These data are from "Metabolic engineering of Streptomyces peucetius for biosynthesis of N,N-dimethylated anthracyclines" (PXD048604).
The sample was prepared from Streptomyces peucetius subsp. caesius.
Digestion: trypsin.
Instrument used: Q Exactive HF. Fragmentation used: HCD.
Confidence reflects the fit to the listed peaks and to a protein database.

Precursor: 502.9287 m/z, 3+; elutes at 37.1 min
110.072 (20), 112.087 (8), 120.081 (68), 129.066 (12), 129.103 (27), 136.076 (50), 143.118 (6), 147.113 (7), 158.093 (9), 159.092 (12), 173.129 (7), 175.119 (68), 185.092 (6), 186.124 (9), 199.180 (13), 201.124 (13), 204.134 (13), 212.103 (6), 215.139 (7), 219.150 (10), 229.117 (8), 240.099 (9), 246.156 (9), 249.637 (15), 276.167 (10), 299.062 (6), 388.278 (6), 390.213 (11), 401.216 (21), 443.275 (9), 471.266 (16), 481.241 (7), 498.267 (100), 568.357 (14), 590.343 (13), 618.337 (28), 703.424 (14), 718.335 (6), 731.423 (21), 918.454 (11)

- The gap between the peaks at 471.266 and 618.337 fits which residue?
  A difference of 147.071 is observed; it matches phenylalanine (F), residue mass 147.068.

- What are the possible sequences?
  SRQVFLYDPPER (confidence 99%)

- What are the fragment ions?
  175.119 [y1 +R] | 401.216 [y3 +PE] | 498.267 [y4 +P] | 249.637 [y4^2+] | 471.266 [b4] | 618.337 [b5 +F] | 731.423 [b6 +L] | 158.093 [y1-17] | 481.241 [y4-17] | 443.275 [a4] | 590.343 [a5] | 703.424 [a6] | 112.087 [imm. R-17] | 120.081 [imm. F] | 136.076 [imm. Y]